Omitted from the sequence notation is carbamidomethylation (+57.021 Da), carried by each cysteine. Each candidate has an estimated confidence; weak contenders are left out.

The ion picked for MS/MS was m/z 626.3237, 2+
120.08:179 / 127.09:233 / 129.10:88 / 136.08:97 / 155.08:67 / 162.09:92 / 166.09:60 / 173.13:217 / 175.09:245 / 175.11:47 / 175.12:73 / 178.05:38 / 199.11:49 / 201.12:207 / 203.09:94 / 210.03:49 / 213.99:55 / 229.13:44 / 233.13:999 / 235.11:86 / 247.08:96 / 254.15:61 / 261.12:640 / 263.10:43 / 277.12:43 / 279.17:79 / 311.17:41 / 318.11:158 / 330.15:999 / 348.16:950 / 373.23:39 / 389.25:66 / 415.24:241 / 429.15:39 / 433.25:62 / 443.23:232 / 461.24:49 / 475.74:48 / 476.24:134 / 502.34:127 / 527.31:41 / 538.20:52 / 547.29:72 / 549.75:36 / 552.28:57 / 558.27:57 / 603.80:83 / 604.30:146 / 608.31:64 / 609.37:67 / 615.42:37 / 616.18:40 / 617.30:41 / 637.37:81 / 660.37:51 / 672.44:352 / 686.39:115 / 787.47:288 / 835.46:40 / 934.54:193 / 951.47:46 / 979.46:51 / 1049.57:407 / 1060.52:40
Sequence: AMDFN(+0.98)GILTIR 0.99
Elemental formula: C55H90N14O17S; Theoretical neutral mass: 1250.6329 Da; Precursor mass error: -0.0 ppm; Intensity explained: 23%; Bond coverage: 8 of 10; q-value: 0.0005; Measured neutral mass: 1250.633 Da
Assigned peaks:
- 175.12: y1
- 389.25: y3
- 502.34: y4
- 615.42: y5
- 672.44: y6
- 787.47: y7
- 934.54: y8
- 1049.57: y9
- 203.09: b2
- 318.11: b3
- 175.09: a2
- 120.08: immonium F

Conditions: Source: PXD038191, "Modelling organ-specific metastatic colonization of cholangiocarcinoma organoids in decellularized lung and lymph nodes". The sample originates from Homo sapiens. Recorded for this sample: material: decellularized lung tissue. The proteins had been digested by trypsin. MS/MS on Orbitrap Fusion Lumos, fragmentation by HCD.